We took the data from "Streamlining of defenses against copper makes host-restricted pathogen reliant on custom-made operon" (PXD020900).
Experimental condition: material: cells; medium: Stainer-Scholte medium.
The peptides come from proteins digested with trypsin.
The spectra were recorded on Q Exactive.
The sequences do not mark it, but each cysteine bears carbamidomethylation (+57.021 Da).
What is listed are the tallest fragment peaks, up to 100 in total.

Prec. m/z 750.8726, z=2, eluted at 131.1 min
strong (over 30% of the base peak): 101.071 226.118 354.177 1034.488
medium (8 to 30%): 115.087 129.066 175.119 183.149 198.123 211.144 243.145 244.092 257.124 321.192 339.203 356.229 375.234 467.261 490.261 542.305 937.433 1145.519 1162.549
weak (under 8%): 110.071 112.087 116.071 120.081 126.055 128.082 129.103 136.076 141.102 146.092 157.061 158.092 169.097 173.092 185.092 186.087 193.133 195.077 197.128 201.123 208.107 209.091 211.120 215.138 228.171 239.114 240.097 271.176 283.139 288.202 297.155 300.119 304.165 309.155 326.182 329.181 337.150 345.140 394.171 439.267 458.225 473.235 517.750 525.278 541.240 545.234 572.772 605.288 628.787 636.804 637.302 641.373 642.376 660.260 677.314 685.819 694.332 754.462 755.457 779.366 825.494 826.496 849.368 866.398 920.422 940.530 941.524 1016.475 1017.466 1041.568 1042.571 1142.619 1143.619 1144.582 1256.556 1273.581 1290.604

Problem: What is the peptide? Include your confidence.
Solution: LPQQPANFDDSLR
Match confidence: 99%

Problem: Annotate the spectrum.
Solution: 101.071 (immonium Q) | 112.087 (immonium R-17) | 120.081 (immonium F) | 141.102 (internal PA-28) | 158.092 (y(1)-17) | 169.097 (internal PA) | 175.119 (y(1)) | 183.149 (a(2)) | 186.087 (internal AN) | 193.133 (b(2)-18) | 198.123 (internal PQ-28) | 201.123 (internal SL) | 211.144 (b(2)) | 226.118 (internal PQ) | 257.124 (internal QQ) | 271.176 (y(2)-17) | 283.139 (internal PAN) | 288.202 (y(2)) | 297.155 (internal QPA) | 321.192 (b(3)-18) | 339.203 (b(3)) | 354.177 (internal PQQ) | 375.234 (y(3)) | 439.267 (a(4)) | 467.261 (b(4)) | 473.235 (y(4)-17) | 490.261 (y(4)) | 517.750 (y(9)^2) | 545.234 (internal PANFD) | 572.772 (y(10)-18^2) | 605.288 (y(5)) | 636.804 (y(11)-18^2) | 637.302 (y(11)-18^2+i) | 660.260 (internal PANFDD) | 685.819 (y(12)-17^2) | 694.332 (y(12)^2) | 849.368 (y(7)-17) | 866.398 (y(7)) | 937.433 (y(8)) | 1016.475 (y(9)-18) | 1017.466 (y(9)-17) | 1034.488 (y(9)) | 1145.519 (y(10)-17) | 1162.549 (y(10)) | 1273.581 (y(11)-17) | 1290.604 (y(11))
Probable second peptide in the scan: AGDITTDAIVPAQAR [z=2] - 129.066 (b(2)) | 244.092 (b(3)) | 458.225 (b(5)) | 542.305 (y(5)) | 641.373 (y(6)) | 825.494 (y(8)) | 1041.568 (y(10)) | 1142.619 (y(11))